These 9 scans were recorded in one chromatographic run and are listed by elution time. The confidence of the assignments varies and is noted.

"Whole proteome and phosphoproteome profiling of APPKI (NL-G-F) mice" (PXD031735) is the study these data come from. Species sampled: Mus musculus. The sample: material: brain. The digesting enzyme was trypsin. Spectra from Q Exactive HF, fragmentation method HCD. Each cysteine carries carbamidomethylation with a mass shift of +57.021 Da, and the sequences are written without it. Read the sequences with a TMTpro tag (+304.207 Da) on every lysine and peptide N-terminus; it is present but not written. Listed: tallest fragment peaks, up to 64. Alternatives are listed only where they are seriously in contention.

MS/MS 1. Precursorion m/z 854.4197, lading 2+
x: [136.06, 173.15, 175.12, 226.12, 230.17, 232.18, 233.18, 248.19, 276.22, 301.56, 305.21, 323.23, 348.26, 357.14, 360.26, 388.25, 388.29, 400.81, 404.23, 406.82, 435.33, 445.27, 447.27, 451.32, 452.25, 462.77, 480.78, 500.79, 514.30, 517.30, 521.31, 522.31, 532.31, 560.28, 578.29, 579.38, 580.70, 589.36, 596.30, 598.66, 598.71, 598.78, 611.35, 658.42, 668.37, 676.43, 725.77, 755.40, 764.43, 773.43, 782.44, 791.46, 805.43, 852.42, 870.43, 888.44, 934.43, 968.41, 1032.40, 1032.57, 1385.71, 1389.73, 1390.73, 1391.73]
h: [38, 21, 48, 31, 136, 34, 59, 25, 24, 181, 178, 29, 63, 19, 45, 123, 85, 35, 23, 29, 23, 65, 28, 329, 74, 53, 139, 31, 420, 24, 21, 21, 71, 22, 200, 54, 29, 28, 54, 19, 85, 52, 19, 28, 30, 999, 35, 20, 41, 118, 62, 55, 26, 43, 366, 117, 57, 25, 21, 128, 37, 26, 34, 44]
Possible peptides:
1. M(ox)GS(ph)PGSDPQK (firm, 98%)
Precursor error: +3.1 ppm
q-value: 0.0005
Observed mass: 1706.825 Da
Matched peaks: [(305.21, "tag ion"), (357.14, "internal PGSD"), (445.27, "b2-CH4SO"), (451.32, "y1"), (452.25, "b1"), (578.29, "b3-H3PO4"), (579.38, "y2"), (658.42, "y3-H2O"), (676.43, "y3"), (791.46, "y4"), (805.43, "precursor-H3PO4^2+"), (934.43, "b7-H3PO4"), (968.41, "b7-CH4SO"), (1032.40, "b7"), (1032.57, "y7")]

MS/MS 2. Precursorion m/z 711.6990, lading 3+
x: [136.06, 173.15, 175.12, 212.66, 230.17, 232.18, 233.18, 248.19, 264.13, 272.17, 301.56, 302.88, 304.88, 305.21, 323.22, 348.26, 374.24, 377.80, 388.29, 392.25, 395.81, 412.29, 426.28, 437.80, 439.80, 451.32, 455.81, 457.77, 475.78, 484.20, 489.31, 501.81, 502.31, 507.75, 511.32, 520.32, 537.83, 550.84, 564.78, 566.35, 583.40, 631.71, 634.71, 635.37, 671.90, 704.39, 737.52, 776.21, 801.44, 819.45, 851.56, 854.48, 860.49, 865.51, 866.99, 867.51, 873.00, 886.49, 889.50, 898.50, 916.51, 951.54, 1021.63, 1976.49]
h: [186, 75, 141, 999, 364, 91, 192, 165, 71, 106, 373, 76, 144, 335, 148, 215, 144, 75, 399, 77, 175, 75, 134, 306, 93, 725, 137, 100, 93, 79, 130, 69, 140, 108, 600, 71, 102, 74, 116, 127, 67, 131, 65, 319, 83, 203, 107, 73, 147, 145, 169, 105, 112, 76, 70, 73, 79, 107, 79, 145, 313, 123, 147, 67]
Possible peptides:
1. KNTS(ph)PPSS(ph)DK (good, 85%)
2. KNTS(ph)PPS(ph)SDK (speculative, 10%)
The doubt is over which residue is modified.
Precursor error: +0.7 ppm
Observed mass: 2132.075 Da
Matched peaks, taking the likeliest candidate: [(305.21, "tag ion"), (426.28, "b2^2+"), (451.32, "y1"), (507.75, "y6^2+"), (511.32, "b4-H3PO4^2+"), (566.35, "y2"), (635.37, "y3-H3PO4"), (737.52, "b1"), (819.45, "y5-H3PO4"), (851.56, "b2"), (916.51, "y6-H3PO4"), (1021.63, "b4-H3PO4")]

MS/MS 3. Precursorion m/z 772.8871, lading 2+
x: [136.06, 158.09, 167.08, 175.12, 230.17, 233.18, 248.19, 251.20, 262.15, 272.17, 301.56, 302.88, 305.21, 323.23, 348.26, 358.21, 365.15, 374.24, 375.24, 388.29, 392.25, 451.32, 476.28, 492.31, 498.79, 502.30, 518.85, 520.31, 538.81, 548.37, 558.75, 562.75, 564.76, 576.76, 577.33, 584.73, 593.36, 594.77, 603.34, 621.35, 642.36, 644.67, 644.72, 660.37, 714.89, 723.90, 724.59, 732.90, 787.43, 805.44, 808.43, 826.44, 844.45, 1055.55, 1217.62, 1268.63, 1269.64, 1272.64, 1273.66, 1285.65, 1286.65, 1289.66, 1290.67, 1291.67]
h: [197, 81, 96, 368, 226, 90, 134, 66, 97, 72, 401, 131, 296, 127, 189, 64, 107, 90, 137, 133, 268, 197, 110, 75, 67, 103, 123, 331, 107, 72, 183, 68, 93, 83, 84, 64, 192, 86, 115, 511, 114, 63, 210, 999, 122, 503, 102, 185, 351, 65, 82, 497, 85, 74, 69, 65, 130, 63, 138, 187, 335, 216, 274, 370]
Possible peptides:
1. SQTPS(ph)PSTLSR (good, 95%)
Precursor error: +1.8 ppm
Observed mass: 1543.760 Da
Matched peaks: [(158.09, "y1-NH3"), (175.12, "y1"), (262.15, "y2"), (305.21, "tag ion"), (358.21, "y3-NH3"), (375.24, "y3"), (392.25, "b1"), (476.28, "y4"), (492.31, "a2"), (502.30, "b2-H2O"), (520.31, "b2"), (593.36, "a3"), (603.34, "b3-H2O"), (621.35, "b3"), (642.36, "y6-H2O"), (660.37, "y6"), (723.90, "precursor-H3PO4^2+"), (787.43, "b5-H3PO4"), (826.44, "y8-H3PO4"), (1055.55, "y10-H3PO4")]

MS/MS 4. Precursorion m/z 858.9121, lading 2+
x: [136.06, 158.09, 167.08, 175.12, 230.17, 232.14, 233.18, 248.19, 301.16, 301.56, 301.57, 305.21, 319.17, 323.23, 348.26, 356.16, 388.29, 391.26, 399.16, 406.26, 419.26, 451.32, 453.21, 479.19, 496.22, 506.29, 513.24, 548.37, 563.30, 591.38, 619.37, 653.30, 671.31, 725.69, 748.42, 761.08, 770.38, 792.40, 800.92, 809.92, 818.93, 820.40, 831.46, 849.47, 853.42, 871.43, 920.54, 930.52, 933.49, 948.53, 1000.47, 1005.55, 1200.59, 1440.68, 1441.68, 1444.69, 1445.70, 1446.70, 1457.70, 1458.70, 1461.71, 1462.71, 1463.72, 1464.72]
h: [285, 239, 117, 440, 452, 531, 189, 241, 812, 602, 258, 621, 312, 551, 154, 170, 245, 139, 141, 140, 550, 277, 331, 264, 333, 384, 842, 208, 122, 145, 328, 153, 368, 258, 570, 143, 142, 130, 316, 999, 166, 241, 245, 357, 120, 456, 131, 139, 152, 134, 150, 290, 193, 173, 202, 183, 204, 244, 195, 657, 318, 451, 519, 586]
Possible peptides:
1. NSLETVGTPDS(ph)GR (good, 95%)
Precursor error: +2.6 ppm
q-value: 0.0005
Observed mass: 1715.810 Da
Matched peaks: [(158.09, "y1-NH3"), (175.12, "y1"), (232.14, "y2"), (301.16, "y3-H3PO4"), (305.21, "tag ion"), (391.26, "a1"), (419.26, "b1"), (506.29, "b2"), (513.24, "y5-H3PO4"), (591.38, "a3"), (619.37, "b3"), (671.31, "y7-H3PO4"), (748.42, "b4"), (770.38, "y8-H3PO4"), (809.92, "precursor-H3PO4^2+"), (831.46, "b5-H2O"), (849.47, "b5"), (871.43, "y9-H3PO4"), (920.54, "a6"), (930.52, "b6-H2O"), (948.53, "b6"), (1000.47, "y10-H3PO4"), (1005.55, "b7"), (1200.59, "y12-H3PO4")]

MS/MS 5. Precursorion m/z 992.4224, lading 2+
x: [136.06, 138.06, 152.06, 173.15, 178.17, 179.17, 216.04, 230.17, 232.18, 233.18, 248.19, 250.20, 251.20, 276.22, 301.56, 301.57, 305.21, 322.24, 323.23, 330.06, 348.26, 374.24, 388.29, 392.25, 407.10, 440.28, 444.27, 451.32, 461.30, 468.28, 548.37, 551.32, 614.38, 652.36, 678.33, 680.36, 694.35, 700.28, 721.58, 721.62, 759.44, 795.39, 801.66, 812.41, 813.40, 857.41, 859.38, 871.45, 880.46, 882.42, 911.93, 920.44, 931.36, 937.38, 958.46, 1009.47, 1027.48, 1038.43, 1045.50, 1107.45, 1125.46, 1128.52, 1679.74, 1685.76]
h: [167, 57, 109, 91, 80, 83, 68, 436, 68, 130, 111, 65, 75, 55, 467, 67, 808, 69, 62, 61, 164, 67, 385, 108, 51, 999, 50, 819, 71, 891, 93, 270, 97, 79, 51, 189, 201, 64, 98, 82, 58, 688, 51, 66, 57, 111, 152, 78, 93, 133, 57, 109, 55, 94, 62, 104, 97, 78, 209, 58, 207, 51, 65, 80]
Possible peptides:
1. YM(ox)EDS(ph)TYY(ph)K (fair, 65%)
2. YM(ox)EDST(ph)YY(ph)K (speculative, 15%)
3. YM(ox)EDS(ph)TY(ph)YK (speculative, 10%)
The doubt is over which residue is modified.
Observed mass: 1982.830 Da
Matched peaks, taking the likeliest candidate: [(216.04, "imm Y(ph)"), (305.21, "tag ion"), (440.28, "a1"), (451.32, "y1"), (468.28, "b1"), (551.32, "b2-CH4SO"), (680.36, "b3-CH4SO"), (694.35, "y2"), (795.39, "b4-CH4SO"), (857.41, "y3"), (859.38, "b4"), (958.46, "y4"), (1027.48, "y5-H3PO4"), (1107.45, "y5-H2O"), (1125.46, "y5")]

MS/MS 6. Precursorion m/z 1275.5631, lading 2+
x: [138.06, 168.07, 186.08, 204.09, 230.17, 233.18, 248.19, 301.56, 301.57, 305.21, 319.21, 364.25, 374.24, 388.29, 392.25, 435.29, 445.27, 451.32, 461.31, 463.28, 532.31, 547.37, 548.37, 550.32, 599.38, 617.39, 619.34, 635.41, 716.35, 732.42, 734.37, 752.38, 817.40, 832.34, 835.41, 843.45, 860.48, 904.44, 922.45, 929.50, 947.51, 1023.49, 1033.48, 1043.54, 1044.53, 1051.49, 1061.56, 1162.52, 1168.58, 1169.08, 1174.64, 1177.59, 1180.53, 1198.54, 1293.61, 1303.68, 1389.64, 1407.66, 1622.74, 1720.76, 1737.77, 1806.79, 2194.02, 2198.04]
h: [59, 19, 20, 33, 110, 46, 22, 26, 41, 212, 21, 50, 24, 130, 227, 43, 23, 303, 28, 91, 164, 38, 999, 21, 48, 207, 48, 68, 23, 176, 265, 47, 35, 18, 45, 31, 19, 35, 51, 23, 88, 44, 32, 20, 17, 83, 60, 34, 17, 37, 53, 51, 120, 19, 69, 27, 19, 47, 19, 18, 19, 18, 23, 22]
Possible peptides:
1. SASS(ph)DTSEELNSQDS(ph)PK (tentative, 45%)
2. SASSDT(ph)SEELNSQDS(ph)PK (speculative, 25%)
3. SASSDTS(ph)EELNSQDS(ph)PK (speculative, 20%)
4. SAS(ph)SDTSEELNSQDS(ph)PK (speculative, 10%)
The doubt is over which residue is modified.
Observed mass: 2549.112 Da
Matched peaks, taking the likeliest candidate: [(305.21, "tag ion"), (364.25, "a1"), (392.25, "b1"), (435.29, "a2"), (445.27, "b2-H2O"), (451.32, "y1"), (463.28, "b2"), (532.31, "b3-H2O"), (548.37, "y2"), (550.32, "b3"), (617.39, "y3-H3PO4"), (619.34, "b4-H3PO4"), (732.42, "y4-H3PO4"), (734.37, "b5-H3PO4"), (832.34, "b5"), (835.41, "b6-H3PO4"), (860.48, "y5-H3PO4"), (922.45, "b7-H3PO4"), (947.51, "y6-H3PO4"), (1051.49, "b8-H3PO4"), (1061.56, "y7-H3PO4"), (1174.64, "y8-H3PO4"), (1180.53, "b9-H3PO4"), (1293.61, "b10-H3PO4"), (1303.68, "y9-H3PO4"), (1407.66, "b11-H3PO4"), (1622.74, "b13-H3PO4"), (1737.77, "b14-H3PO4")]

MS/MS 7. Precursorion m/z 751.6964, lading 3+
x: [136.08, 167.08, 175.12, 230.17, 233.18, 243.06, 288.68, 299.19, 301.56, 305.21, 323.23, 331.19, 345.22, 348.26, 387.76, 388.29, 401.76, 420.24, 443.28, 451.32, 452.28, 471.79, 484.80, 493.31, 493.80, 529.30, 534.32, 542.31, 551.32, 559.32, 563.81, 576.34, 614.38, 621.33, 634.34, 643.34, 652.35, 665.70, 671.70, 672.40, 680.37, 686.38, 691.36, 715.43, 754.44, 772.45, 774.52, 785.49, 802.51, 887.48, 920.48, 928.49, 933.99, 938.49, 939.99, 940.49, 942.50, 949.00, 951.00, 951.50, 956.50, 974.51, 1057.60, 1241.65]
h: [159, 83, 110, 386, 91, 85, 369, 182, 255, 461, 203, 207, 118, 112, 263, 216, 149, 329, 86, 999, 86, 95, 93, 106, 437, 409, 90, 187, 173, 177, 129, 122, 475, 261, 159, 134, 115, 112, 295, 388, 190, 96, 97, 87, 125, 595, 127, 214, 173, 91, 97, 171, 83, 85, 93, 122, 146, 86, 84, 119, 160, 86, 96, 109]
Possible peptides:
1. DRLITT(ph)DS(ph)DGTYK (fair, 65%)
2. DRLIT(ph)TDS(ph)DGTYK (speculative, 30%)
The doubt is over which residue is modified.
Observed mass: 2252.067 Da
Matched peaks, taking the likeliest candidate: [(136.08, "imm Y"), (288.68, "b2^2+"), (305.21, "tag ion"), (345.22, "b3^2+"), (401.76, "b4^2+"), (420.24, "b1"), (443.28, "b5-H2O^2+"), (451.32, "y1"), (452.28, "b5^2+"), (493.80, "b6-H3PO4^2+"), (551.32, "b7-H3PO4^2+"), (559.32, "b2-NH3"), (576.34, "b2"), (614.38, "y2"), (672.40, "b3-NH3"), (715.43, "y3"), (754.44, "y4-H2O"), (772.45, "y4"), (774.52, "a4"), (785.49, "b4-NH3"), (802.51, "b4"), (887.48, "y5"), (956.50, "y6-H3PO4")]

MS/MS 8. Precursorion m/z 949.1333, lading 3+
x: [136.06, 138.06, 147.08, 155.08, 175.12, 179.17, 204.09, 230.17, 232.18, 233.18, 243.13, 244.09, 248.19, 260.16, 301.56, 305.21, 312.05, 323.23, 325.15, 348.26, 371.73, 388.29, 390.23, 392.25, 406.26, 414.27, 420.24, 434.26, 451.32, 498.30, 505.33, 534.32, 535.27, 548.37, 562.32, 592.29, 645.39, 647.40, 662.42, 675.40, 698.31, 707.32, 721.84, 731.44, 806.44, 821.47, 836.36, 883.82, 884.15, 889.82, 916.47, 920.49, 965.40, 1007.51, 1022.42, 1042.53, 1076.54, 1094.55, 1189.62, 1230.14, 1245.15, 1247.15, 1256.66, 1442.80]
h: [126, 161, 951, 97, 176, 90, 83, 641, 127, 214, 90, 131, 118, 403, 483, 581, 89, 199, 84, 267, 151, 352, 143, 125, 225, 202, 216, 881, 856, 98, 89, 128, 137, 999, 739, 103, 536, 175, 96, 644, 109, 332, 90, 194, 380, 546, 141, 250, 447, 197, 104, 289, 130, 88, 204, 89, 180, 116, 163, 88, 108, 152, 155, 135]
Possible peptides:
1. EQLMNSSLGS(ph)GTASLRS(ph)NPK (speculative, 30%)
2. EQLMNSSLGSGT(ph)ASLRS(ph)NPK (speculative, 30%)
3. EQLMNSSLGSGTAS(ph)LRS(ph)NPK (speculative, 20%)
4. EQLMNSS(ph)LGSGTASLRS(ph)NPK (speculative, 5%)
The doubt is over which residue is modified.
Observed mass: 2844.378 Da
Matched peaks, taking the likeliest candidate: [(305.21, "tag ion"), (406.26, "a1"), (434.26, "b1"), (451.32, "y1"), (534.32, "a2"), (548.37, "y2"), (562.32, "b2"), (645.39, "y3-NH3"), (647.40, "a3"), (662.42, "y3"), (675.40, "b3"), (731.44, "y4-H3PO4"), (806.44, "b4"), (916.47, "precursor-H3PO4^3+"), (920.49, "b5"), (1007.51, "b6"), (1076.54, "b7-H2O"), (1094.55, "b7"), (1189.62, "b8-H2O"), (1256.66, "y8")]

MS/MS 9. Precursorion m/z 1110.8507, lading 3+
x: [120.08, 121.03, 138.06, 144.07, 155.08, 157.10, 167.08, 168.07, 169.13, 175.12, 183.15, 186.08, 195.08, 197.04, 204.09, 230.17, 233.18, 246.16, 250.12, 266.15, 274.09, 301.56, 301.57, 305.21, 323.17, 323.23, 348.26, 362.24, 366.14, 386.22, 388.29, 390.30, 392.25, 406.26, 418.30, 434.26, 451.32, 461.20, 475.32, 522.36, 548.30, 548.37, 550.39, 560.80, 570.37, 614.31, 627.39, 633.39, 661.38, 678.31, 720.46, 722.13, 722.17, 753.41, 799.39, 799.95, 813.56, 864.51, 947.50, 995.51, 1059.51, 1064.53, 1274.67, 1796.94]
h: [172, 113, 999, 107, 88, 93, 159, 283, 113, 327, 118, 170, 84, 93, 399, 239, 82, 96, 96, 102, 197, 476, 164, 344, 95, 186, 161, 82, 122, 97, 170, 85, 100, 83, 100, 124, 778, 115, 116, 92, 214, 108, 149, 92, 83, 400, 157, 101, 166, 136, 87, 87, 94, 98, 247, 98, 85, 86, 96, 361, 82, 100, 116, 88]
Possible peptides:
1. GRIPIVAQNSEEES(ph)PLS(ph)PVGQPMGM(ox)AR (tentative, 45%)
2. GRIPIVAQNSEEES(ph)PLS(ph)PVGQPM(ox)GMAR (tentative, 45%)
The doubt is over which residue is modified.
Observed mass: 3329.530 Da
Matched peaks, taking the likeliest candidate: [(175.12, "y1"), (246.16, "y2"), (305.21, "tag ion"), (362.24, "b1"), (386.22, "y4-CH4SO"), (570.37, "b8^2+"), (614.31, "y6-CH4SO"), (627.39, "b9^2+"), (678.31, "y6"), (799.39, "y8-CH4SO"), (799.95, "b12^2+"), (947.50, "b15-H3PO4^2+"), (995.51, "y10-CH4SO"), (1059.51, "y10"), (1796.94, "b14-H3PO4")]